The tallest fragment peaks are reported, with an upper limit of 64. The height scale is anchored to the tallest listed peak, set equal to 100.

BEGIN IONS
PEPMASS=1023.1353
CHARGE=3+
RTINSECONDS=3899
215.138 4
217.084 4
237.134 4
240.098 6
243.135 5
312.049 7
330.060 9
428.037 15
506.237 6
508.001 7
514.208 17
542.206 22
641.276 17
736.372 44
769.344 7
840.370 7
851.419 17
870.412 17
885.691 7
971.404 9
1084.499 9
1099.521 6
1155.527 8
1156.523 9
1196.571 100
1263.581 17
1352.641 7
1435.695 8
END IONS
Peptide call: SMADHVQAMLAFHEM[Oxidation]GVPTFDYGNNIR
Match confidence: 0.90
Runners-up: -
Modifications: oxidation on M15
Calculated monoisotopic mass: 3066.3786 Da
Precursor error: +1.8 ppm
Intensity explained: 74%
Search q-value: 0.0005
Protein: Urocanate hydratase (hutU, A6T6L0)
Location: 301-327
Protein's organism: Klebsiella pneumoniae
Measured neutral mass: 3066.384 Da
Residues the ladder does not order: S1-H5, F12-M15, G16-V17, T19-D21, Y22-R27
Fragment assignments:
- y10, 1196.57
- y6, 736.37
- b5, 542.21
- y22++, 1263.58
- a5, 514.21
- b6, 641.28
- b11 M+1, 1156.52
- b10, 1084.50
- b9, 971.40
- b11, 1155.53
- y13-CH4SO, 1435.70
- b8, 840.37
- b7, 769.34
- y12, 1352.64
- y9, 1099.52
- internal-HV, 237.13

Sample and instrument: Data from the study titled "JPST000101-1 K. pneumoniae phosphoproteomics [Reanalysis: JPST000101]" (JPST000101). Material from Klebsiella pneumoniae was analysed. The sample: extract: phosphopeptide enrichment. The peptides come from proteins digested with trypsin. Data were collected on TripleTOF 5600.